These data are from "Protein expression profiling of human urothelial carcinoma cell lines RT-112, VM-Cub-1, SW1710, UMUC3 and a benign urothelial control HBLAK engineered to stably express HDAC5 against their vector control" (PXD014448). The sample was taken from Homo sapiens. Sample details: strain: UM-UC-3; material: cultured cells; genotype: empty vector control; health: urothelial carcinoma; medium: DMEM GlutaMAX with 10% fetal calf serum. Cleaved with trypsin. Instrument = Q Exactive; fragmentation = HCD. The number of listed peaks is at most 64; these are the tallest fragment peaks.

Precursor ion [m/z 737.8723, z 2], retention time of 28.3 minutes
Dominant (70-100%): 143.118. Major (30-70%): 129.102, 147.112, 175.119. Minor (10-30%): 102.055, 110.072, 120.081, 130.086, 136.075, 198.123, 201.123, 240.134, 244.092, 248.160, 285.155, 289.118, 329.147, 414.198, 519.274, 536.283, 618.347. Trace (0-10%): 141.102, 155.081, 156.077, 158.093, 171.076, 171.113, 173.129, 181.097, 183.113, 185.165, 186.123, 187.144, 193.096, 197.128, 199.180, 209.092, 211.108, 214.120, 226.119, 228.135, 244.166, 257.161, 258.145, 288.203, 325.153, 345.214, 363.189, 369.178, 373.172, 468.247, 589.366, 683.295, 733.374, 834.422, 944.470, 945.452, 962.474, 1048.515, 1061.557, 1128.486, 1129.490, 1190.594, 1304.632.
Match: [Carbamidomethyl]-INEVQTDVGVDTK, 0.90
Molecular formula: C61H103N17O25
Theoretical neutral mass: 1473.7311 Da
Mass error: -0.7 ppm
Share of listed intensity explained: 55%
Bonds covered: 11 of 12
Measured neutral mass: 1473.730 Da
Ions assigned:
mz,ion
147.112,y1
248.160,y2
363.189,y3
519.274,y5
618.347,y6
733.374,y7
834.422,y8
962.474,y9
1061.557,y10
1190.594,y11
1304.632,y12
171.113,b1
285.155,b2
414.198,b3
129.102,y1-H2O
130.086,y1-NH3
944.470,y9-H2O
945.452,y9-NH3
143.118,a1
257.161,a2
228.135,int VQ
244.092,int NE
373.172,int TDVG
102.055,immonium E